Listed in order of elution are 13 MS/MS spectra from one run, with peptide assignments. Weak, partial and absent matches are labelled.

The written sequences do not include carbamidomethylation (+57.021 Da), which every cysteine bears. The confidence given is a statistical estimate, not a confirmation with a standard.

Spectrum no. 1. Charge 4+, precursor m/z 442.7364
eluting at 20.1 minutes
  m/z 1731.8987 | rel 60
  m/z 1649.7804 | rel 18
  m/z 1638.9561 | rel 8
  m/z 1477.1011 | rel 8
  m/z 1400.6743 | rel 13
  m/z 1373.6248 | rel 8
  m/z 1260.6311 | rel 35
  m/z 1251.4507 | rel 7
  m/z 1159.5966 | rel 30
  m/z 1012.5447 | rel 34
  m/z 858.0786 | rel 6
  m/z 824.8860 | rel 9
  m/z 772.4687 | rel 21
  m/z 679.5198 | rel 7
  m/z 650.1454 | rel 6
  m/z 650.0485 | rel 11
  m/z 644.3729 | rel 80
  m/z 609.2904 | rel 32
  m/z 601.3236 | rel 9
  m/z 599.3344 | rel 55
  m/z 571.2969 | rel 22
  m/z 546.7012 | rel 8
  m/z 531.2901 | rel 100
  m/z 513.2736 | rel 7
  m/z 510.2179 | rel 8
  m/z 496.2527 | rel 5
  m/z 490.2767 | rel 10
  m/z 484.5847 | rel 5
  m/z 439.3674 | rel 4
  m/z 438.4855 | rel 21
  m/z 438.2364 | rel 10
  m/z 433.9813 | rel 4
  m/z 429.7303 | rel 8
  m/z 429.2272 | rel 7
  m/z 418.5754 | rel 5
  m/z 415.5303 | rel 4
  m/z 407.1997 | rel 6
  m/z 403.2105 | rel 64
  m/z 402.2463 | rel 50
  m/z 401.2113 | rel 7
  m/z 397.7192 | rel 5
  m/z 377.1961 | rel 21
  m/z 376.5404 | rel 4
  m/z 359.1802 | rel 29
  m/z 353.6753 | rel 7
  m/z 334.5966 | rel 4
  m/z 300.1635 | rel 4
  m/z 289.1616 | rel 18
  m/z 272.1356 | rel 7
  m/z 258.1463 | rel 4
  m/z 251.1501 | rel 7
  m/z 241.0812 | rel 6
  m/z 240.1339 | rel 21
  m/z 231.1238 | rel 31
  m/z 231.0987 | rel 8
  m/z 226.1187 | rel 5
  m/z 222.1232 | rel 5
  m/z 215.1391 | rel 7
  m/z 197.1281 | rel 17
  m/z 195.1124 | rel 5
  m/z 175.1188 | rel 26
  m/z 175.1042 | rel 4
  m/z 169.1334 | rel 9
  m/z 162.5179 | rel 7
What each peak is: y1 (175.1188); y2 (289.1616); y3 (402.2463); y4 (531.2901); y5 (644.3729); y6 (772.4687); y9 (1159.5966); y10 (1260.6311); b2 (258.1463); y2-NH3 (272.1356); y4-H2O (513.2736); y8-H2O (1012.5447); y9-H2O++ (571.2969); b2-H2O (240.1339); b3-H2O (377.1961); b4-H2O (490.2767); precursor-H2O++++ (438.2364); precursor-NH3++++ (438.4855); int LT-H2O (197.1281); int LT (215.1391); int TE (231.0987); int HL (251.1501)
Match: EKHLTEEEKLEINR, probability 99%
Modified residues: none | Chemical formula: C75H126N22O27 | Bond coverage: 9 of 13 | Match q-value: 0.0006 | Observed mass: 1766.916 Da

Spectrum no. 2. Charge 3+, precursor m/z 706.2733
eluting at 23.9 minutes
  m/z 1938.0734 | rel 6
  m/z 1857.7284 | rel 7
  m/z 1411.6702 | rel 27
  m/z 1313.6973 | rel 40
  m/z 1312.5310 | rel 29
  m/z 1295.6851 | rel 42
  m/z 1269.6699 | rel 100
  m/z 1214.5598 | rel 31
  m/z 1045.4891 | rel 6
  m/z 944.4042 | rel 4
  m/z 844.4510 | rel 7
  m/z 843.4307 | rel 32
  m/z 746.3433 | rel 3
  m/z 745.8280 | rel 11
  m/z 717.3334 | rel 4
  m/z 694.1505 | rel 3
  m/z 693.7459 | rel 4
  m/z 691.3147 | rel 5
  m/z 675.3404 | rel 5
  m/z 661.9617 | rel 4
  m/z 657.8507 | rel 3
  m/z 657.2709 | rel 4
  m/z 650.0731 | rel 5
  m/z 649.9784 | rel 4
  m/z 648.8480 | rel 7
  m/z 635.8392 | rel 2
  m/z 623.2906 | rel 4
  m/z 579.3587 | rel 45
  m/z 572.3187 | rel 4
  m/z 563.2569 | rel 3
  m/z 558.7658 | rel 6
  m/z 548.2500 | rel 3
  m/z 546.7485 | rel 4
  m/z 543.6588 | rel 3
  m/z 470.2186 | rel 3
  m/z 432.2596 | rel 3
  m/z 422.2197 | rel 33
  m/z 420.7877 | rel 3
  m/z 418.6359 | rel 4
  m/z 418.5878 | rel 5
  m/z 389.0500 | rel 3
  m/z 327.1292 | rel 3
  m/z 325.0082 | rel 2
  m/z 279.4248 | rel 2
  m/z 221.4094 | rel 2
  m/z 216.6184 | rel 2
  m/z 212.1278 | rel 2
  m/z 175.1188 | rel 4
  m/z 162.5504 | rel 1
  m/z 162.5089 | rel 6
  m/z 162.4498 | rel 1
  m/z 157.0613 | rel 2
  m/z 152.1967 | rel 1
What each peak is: y1 (175.1188); y3 (432.2596); y5 (675.3404); y7 (843.4307); y7++ (422.2197); y9 (1045.4891); y10++ (558.7658); y11++ (623.2906); y13++ (745.8280)
Match: S[+79.9663]DSQENMEASDPAQDEKR, probability 60%; or SDS[+79.9663]QENMEASDPAQDEKR, probability 30%
Observed mass: 2115.798 Da

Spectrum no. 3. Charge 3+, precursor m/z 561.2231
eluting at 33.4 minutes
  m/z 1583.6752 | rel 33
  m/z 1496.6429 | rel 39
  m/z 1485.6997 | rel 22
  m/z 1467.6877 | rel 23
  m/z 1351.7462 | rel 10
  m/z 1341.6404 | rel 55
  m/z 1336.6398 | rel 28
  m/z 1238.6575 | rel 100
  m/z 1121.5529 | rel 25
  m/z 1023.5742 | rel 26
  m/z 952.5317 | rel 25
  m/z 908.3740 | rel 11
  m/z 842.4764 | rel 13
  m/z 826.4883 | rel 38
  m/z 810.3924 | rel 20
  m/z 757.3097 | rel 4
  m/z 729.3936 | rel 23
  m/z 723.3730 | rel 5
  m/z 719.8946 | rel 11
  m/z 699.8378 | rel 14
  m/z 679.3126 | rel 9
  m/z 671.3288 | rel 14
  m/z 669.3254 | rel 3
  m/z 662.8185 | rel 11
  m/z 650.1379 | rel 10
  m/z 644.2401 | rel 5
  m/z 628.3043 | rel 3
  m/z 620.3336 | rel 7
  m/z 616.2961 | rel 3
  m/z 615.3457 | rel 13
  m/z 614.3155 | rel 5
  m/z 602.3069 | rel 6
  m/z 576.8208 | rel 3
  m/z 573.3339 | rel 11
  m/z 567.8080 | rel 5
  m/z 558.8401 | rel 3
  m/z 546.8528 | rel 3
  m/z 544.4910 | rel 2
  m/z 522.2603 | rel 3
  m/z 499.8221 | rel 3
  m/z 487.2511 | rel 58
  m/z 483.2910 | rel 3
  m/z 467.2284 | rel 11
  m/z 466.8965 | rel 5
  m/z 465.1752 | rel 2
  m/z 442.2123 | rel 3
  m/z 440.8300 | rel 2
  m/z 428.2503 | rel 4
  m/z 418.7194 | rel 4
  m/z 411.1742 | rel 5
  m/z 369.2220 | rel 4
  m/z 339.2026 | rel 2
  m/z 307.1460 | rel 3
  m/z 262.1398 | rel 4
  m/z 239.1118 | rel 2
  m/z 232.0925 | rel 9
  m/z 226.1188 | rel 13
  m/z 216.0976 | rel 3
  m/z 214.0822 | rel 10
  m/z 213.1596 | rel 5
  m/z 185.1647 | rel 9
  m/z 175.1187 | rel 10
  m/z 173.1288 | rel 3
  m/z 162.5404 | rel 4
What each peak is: y2 (262.1398); y4 (487.2511); y5 (615.3457); y6 (729.3936); y7 (842.4764); y10++ (602.3069); y13-H2O (1496.6429); b3-H3PO4 (214.0822)
Match: S[+79.9663]GSS[+79.9663]TEMLNKPQDK, probability 60%; or SGS[+79.9663]S[+79.9663]TEMLNKPQDK, probability 25%; or S[+79.9663]GS[+79.9663]STEMLNKPQDK, probability 5%
Observed mass: 1680.647 Da

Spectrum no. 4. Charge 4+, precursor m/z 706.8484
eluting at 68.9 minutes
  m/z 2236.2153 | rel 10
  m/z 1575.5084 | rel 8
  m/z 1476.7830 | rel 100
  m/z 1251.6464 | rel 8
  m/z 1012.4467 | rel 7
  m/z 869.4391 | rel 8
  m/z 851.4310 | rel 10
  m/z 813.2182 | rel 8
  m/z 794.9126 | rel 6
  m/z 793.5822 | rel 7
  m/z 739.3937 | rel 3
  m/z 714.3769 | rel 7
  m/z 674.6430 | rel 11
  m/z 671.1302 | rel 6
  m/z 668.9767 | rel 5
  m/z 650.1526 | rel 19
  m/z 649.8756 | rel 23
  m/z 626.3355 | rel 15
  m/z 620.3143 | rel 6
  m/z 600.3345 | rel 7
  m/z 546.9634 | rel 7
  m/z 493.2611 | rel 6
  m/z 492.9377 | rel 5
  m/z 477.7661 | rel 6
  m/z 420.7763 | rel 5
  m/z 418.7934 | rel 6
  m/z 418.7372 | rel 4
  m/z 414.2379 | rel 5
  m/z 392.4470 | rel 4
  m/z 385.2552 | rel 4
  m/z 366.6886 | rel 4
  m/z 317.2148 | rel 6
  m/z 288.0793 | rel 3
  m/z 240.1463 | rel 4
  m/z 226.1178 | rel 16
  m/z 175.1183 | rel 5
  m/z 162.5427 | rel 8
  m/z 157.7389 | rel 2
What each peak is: y3 (317.2148); y6 (600.3345); y7 (714.3769); y8 (851.4310); y12 (1251.6464); y12++ (626.3355); y14 (1476.7830); y14+++ (492.9377); y4-H2O (414.2379); y15-NH3++ (794.9126); int PQ (226.1178)
Match: RKSSSSVY[+79.9663]LMEPQTTVVHNPADGIK, probability 25%; or RKSSS[+79.9663]SVYLMEPQTTVVHNPADGIK, probability 15%; or RKS[+79.9663]SSSVYLMEPQTTVVHNPADGIK, probability 15%; or RKSSSS[+79.9663]VYLMEPQTTVVHNPADGIK, probability 15%; or something else, probability 30%
Observed mass: 2823.364 Da

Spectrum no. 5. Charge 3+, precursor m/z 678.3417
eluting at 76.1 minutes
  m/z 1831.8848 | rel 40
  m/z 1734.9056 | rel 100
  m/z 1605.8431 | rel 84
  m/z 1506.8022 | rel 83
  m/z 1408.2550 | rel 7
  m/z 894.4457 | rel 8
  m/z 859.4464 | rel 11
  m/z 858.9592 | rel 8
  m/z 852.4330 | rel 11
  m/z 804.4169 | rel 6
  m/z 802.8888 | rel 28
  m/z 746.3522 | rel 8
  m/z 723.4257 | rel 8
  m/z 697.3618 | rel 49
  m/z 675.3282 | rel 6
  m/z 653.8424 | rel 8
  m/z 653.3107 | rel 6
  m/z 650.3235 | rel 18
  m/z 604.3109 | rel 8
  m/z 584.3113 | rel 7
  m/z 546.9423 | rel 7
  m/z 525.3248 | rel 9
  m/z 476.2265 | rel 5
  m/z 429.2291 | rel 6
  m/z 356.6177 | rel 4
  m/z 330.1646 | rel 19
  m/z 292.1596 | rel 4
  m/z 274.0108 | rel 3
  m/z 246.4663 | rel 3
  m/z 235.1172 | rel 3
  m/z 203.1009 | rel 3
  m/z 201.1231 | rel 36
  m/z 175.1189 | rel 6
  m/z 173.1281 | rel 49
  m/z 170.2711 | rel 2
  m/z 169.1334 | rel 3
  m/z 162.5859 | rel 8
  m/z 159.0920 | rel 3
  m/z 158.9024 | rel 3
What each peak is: y1 (175.1189); y4 (525.3248); y6 (723.4257); y11++ (653.3107); y13++ (746.3522); y14++ (802.8888); y15++ (852.4330); b2 (201.1231); b3 (330.1646); b4 (429.2291); y11-H3PO4++ (604.3109); y12-H3PO4++ (653.8424); y13-H3PO4++ (697.3618); y14-H3PO4 (1506.8022); y15-H3PO4 (1605.8431); y16-H3PO4 (1734.9056); a2 (173.1281)
Match: SLEVLSVTEQGS[+79.9663]PTPPRR, probability 80%; or SLEVLSVT[+79.9663]EQGSPTPPRR, probability 15%; or SLEVLSVTEQGSPT[+79.9663]PPRR, probability 5%
Observed mass: 2032.003 Da

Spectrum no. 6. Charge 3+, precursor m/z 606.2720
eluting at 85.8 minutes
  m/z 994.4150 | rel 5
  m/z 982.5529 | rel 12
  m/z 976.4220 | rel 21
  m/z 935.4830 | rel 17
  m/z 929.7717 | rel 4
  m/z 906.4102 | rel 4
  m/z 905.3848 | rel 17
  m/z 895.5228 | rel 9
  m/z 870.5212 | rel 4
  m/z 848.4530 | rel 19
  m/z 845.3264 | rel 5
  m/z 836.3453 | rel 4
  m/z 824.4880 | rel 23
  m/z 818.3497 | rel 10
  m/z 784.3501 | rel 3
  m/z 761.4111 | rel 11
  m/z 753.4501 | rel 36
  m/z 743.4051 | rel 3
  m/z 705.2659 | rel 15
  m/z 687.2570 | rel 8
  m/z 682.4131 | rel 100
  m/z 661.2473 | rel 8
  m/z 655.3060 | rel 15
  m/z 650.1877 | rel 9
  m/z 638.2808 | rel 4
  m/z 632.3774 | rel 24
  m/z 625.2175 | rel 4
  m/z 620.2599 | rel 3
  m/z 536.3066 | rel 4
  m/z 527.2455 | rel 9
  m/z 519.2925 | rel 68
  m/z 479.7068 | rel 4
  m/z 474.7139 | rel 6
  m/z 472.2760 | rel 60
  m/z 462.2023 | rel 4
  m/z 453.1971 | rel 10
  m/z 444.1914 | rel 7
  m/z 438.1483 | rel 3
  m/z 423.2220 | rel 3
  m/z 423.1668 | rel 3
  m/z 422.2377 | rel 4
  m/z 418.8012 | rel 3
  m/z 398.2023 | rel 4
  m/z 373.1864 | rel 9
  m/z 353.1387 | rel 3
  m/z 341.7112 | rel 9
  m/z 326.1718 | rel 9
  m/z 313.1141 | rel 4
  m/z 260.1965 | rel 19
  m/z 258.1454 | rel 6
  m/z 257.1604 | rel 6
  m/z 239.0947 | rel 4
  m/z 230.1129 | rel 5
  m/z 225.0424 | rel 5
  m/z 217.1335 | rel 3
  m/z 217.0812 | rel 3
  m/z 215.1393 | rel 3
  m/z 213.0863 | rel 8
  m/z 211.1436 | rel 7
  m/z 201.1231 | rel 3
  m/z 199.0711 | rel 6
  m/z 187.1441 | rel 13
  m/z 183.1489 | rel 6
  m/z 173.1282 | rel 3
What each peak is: y3 (422.2377); y4 (519.2925); y5 (632.3774); y6 (761.4111); y7 (848.4530); y8 (935.4830); b2 (215.1393); b5 (625.2175); y2-H2O (257.1604); y2-NH3 (258.1454); y6-H2O (743.4051); b4-H3PO4 (398.2023); b5-H3PO4 (527.2455); b6-H3PO4 (655.3060); b7-H3PO4 (784.3501); a2 (187.1441); int PFQ (373.1864)
Match: TIS[+79.9663]NEQESSELPFQK, probability 85%; or T[+79.9663]ISNEQESSELPFQK, probability 15%
Modified residues: phosphorylation on S3 | Chemical formula: C74H118N19O32P | Bond coverage: 8 of 14 | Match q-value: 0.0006 | Observed mass: 1815.794 Da

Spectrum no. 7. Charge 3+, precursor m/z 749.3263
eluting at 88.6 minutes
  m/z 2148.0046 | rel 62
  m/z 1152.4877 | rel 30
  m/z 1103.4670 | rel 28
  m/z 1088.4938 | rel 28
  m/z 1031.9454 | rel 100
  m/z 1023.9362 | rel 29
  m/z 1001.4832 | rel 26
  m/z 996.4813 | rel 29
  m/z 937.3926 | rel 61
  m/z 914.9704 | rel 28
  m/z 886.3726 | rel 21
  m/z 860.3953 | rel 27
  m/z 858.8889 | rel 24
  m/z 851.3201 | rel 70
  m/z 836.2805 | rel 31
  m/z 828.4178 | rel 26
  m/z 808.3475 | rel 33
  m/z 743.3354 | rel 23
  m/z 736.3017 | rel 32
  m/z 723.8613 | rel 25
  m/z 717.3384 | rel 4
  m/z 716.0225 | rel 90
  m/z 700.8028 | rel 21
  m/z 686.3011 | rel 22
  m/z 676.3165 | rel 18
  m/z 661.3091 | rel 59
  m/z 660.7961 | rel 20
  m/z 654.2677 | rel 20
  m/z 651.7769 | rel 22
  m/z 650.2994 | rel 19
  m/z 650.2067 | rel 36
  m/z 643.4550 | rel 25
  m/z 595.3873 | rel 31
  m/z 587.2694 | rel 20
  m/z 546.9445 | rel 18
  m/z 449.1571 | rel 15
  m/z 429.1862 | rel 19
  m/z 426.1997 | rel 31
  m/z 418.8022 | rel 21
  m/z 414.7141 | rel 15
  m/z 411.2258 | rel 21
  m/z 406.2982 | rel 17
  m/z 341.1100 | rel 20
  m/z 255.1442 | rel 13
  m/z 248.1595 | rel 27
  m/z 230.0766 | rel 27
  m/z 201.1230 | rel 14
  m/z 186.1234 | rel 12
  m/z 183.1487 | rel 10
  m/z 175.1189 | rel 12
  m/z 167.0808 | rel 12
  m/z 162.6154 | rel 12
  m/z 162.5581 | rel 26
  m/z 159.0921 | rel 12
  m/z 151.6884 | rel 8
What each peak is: y2 (248.1595); y3 (411.2258); y5 (661.3091); y6 (808.3475); y7 (937.3926); y9 (1152.4877); y11++ (660.7961); y11-H2O++ (651.7769); b8-H3PO4 (828.4178); b8-H3PO4++ (414.7141); precursor-H2O+++ (743.3354); imm W (159.0921)
Match: IS[+79.9663]PPHWAGPASQEM[+15.9949]SYYTK, probability 90%
Modified residues: phosphorylation on S2 and oxidation on M14 | Chemical formula: C98H141N24O33PS | Bond coverage: 7 of 18 | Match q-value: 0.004 | Observed mass: 2244.957 Da

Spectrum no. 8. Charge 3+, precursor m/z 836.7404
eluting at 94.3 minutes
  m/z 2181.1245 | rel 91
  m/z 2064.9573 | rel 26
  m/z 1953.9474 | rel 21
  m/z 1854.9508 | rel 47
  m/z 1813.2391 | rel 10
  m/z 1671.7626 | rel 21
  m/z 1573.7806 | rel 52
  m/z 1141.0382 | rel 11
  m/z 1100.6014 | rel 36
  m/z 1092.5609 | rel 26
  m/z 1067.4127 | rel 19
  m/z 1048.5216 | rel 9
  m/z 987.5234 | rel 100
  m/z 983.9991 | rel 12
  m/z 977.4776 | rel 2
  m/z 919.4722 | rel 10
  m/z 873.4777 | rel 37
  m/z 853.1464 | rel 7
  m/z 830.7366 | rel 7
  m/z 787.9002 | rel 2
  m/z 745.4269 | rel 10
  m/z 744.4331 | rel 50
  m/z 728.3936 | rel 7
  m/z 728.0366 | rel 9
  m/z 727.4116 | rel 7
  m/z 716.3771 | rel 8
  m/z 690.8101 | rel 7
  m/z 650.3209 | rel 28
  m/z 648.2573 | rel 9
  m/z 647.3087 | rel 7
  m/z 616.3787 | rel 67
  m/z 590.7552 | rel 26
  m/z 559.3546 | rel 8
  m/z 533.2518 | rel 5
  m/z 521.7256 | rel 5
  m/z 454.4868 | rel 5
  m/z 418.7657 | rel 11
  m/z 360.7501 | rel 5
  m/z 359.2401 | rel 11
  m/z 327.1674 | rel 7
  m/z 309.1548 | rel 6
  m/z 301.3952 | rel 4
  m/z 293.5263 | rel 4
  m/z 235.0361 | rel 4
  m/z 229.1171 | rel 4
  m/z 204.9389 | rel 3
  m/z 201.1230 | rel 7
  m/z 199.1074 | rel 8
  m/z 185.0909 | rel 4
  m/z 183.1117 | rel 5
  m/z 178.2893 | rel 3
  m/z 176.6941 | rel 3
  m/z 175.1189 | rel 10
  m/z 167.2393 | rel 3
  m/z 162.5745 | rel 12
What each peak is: y1 (175.1189); y3 (359.2401); y5 (559.3546); y6 (616.3787); y7 (744.4331); y8 (873.4777); y9 (987.5234); y10 (1100.6014); y17 (1953.9474); y17++ (977.4776); b2 (229.1171); b11++ (648.2573); y7-NH3 (727.4116); y18-NH3 (2064.9573); a2 (201.1230); precursor-H2O+++ (830.7366); int PT (199.1074); int PTQ-H2O (309.1548); int PTQ (327.1674)
Match: LDPTQS[+79.9663]SSRENLLNEQGSIALR, probability 40%; or LDPTQSS[+79.9663]SRENLLNEQGSIALR, probability 30%; or LDPTQSSS[+79.9663]RENLLNEQGSIALR, probability 30%
Observed mass: 2507.199 Da

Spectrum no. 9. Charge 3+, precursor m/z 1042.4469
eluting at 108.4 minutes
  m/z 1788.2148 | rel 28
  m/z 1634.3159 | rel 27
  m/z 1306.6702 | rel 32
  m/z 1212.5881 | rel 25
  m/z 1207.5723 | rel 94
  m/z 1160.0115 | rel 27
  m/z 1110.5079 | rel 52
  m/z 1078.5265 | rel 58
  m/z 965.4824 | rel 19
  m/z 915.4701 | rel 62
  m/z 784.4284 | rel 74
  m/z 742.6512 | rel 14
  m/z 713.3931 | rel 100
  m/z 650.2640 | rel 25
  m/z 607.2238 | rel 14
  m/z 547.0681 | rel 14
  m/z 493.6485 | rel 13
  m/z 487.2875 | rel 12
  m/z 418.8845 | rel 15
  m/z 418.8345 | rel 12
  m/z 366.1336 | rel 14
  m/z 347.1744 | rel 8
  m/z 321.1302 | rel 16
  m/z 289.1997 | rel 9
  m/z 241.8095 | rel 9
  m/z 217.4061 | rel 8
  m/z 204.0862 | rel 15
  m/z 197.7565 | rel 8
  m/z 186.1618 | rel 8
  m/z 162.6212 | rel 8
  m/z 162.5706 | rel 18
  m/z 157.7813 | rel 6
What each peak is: y6 (713.3931); y7 (784.4284); y8 (915.4701); y9 (1078.5265); y10 (1207.5723)
Match: ES[+79.9663]IDHENKAYSFCGTVEYMAPEVVNR, probability 25%; or ESIDHENKAYS[+79.9663]FCGTVEYMAPEVVNR, probability 20%; or ESIDHENKAYSFCGT[+79.9663]VEYMAPEVVNR, probability 5%; or ESIDHENKAY[+79.9663]SFCGTVEYMAPEVVNR, probability 5%; or something else, probability 45%
Observed mass: 3124.319 Da

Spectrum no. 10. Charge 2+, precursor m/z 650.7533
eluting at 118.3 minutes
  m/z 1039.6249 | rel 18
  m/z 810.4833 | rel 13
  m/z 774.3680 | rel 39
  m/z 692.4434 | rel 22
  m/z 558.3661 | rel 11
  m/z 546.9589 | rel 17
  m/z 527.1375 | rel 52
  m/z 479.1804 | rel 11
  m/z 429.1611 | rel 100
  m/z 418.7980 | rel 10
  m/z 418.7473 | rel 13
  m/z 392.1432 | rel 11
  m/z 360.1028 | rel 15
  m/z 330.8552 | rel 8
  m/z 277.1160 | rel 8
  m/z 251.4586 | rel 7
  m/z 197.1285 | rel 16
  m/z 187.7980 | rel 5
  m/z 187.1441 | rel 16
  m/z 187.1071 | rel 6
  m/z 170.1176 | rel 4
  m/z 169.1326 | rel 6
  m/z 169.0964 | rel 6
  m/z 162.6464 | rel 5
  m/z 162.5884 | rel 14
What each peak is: y4 (527.1375); b2 (187.1071); b7 (774.3680); y4-H3PO4 (429.1611); b2-H2O (169.0964); int PV-CO (169.1326); int PV (197.1285); int FE (277.1160); int FED (392.1432); int SFED (479.1804)
Match: VSFEDPVPS[+79.9663]DE, probability 60%; or something else, probability 40%
Observed mass: 1299.492 Da

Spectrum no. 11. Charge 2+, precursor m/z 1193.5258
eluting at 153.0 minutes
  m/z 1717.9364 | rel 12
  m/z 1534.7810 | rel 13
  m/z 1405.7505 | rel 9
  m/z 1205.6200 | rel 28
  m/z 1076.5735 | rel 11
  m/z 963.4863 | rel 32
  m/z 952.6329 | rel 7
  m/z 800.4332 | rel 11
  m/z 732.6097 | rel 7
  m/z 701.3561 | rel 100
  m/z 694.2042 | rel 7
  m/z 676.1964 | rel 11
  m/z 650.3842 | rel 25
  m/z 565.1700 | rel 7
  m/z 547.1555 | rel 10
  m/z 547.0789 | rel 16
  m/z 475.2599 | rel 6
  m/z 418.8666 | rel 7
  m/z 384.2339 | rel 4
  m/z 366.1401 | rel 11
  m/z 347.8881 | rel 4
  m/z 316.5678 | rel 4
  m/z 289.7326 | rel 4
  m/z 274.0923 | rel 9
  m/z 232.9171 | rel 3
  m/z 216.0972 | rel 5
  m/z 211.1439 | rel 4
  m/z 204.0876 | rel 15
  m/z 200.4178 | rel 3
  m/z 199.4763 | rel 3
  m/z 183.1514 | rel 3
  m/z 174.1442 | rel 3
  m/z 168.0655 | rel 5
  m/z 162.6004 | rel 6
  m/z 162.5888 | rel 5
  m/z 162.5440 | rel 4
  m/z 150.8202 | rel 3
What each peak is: y4 (475.2599); y6 (701.3561); y7 (800.4332); y8 (963.4863); y9 (1076.5735); y10 (1205.6200); y12 (1405.7505); y13 (1534.7810); b5 (565.1700); b6 (694.2042); b4-H3PO4 (366.1401); b5-H2O (547.1555); b6-H2O (676.1964)
Match: [-17.0265]-QNS[+79.9663]ATESAESIEIYVPEAQTR, probability 95%
Modified residues: cyclisation to pyroglutamate on the N-terminus and phosphorylation on S3 | Chemical formula: C97H153N26O42P | Bond coverage: 10 of 20 | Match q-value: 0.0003 | Observed mass: 2385.037 Da

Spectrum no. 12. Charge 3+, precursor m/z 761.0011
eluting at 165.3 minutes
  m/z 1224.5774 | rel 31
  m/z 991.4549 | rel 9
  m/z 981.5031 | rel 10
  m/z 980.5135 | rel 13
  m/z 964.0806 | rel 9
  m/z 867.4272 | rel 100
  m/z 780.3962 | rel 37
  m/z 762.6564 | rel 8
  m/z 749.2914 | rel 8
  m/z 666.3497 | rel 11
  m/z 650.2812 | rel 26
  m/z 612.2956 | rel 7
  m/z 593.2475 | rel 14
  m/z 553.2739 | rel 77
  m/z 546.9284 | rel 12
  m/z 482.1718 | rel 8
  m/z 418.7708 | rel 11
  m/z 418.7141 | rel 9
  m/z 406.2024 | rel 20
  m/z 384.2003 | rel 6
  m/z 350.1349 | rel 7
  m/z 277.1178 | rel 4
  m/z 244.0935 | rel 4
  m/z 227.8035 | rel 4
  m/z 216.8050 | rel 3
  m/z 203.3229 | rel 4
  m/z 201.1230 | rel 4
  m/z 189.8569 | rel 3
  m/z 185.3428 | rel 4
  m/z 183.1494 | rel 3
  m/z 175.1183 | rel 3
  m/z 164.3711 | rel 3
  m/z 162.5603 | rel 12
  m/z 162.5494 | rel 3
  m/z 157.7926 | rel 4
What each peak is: y1 (175.1183); y4 (406.2024); y5 (553.2739); y6 (666.3497); y7 (780.3962); y8 (867.4272); y9 (980.5135); y11 (1224.5774); b4 (482.1718); b4-H3PO4 (384.2003); b7-H3PO4 (749.2914); int LS (201.1230)
Match: GSRT[+79.9663]PTS[+79.9663]PLDELSNLFSSGR, probability 45%; or GS[+79.9663]RTPTS[+79.9663]PLDELSNLFSSGR, probability 35%; or GSRT[+79.9663]PT[+79.9663]SPLDELSNLFSSGR, probability 10%; or GS[+79.9663]RTPT[+79.9663]SPLDELSNLFSSGR, probability 5%
Observed mass: 2279.981 Da

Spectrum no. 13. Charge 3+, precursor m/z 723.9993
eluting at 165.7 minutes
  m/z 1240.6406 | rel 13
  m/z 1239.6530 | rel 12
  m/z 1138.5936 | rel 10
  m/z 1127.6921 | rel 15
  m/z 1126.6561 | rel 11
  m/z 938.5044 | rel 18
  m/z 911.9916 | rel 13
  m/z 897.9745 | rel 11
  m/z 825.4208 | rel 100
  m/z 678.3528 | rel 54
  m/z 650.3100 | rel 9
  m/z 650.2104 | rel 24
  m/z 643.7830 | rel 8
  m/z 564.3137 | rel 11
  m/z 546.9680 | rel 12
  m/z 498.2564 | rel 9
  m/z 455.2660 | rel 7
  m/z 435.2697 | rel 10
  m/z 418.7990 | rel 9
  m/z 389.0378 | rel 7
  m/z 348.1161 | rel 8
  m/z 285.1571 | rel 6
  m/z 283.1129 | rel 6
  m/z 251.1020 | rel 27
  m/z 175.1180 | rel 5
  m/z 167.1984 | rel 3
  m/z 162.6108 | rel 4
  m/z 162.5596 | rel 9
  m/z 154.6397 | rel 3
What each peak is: y1 (175.1180); y3 (435.2697); y4 (564.3137); y5 (678.3528); y6 (825.4208); y7 (938.5044); y9 (1138.5936); b3-H3PO4 (348.1161); a2 (251.1020)
Match: DYS[+79.9663]IDEKTEALFNEFLR, probability 85%; or DYSIDEKT[+79.9663]EALFNEFLR, probability 15%
Modified residues: phosphorylation on S3 | Chemical formula: C94H141N22O35P | Bond coverage: 7 of 16 | Observed mass: 2168.976 Da

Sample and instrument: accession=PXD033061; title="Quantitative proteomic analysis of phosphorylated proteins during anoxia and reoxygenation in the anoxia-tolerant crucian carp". The sample analysed here came from Carassius carassius. Conditions of this sample: material: brain; extract: phosphopeptides (TiO2 enrichment). For digestion, trypsin was used. Data acquired on Q Exactive.